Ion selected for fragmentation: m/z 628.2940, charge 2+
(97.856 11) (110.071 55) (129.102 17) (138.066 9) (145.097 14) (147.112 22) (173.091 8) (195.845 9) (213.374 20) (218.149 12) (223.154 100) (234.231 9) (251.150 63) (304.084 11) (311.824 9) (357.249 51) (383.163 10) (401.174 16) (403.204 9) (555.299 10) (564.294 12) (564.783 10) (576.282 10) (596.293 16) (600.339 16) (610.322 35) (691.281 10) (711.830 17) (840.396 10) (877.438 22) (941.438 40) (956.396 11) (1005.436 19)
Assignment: HITVNYM[Oxidation]M[Oxidation]SK - good
Chemical formula: C53H86N14O17S2
Calculated mass: 1254.5737 Da
Matched intensity: 51%
Bond coverage: 3 of 9
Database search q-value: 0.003
Protein match: Tyrosine--tRNA ligase (tyrS, A0ABY0V003)
Order taken from the database: H1-I2, T3-N5, Y6-S9
Peak assignments: 110.071 is imm(H) | 129.102 is y1-18 | 147.112 is y1 | 223.154 is a2 | 251.150 is b2 | 596.293 is p-64^2 | 691.281 is y5 | 840.396 is y7-64 | 941.438 is y8-64 | 1005.436 is y8

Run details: Source organism: Maribacter sp. MAR_2009_72. Recorded for this sample: strain: MAR_2009_72 (DSM 29384); material: cells; medium: HaHa_100V with 0.3 g/L casamino acids; treatment: galactose; dose: 2 g/L; time: harvest at OD600 0.25. Enzyme: trypsin. The instrument was Q Exactive HF, and the fragmentation method was HCD.